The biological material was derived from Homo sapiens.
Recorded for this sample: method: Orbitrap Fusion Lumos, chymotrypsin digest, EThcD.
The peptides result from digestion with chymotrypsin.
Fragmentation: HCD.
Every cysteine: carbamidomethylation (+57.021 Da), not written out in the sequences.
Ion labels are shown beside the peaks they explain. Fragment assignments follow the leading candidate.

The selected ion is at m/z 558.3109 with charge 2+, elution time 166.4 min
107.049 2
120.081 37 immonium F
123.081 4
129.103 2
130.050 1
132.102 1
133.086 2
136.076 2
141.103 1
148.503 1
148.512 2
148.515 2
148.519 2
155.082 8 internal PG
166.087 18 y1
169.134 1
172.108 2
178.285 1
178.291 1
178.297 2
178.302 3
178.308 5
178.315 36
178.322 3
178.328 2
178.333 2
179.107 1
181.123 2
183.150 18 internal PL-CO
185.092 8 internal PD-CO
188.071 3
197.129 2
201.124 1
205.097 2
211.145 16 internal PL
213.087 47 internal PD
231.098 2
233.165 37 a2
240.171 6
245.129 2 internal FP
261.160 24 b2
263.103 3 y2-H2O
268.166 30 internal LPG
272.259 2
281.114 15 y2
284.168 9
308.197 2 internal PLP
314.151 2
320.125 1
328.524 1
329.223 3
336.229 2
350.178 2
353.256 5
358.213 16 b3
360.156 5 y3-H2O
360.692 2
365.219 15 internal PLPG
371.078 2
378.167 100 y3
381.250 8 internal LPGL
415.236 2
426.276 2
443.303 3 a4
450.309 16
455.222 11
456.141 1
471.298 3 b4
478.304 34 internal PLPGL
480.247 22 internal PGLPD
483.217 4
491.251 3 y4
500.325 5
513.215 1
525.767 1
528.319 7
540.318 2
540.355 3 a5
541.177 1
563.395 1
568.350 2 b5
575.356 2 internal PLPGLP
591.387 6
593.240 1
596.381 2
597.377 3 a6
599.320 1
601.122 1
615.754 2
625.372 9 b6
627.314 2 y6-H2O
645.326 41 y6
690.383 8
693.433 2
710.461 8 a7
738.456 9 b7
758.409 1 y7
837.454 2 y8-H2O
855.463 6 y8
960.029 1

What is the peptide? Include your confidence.
LFPLPGLPDF [almost certain, 99%]

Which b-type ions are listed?
b2, b3, b4, b5, b6 and b7.

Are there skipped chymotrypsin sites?
1, located after L1.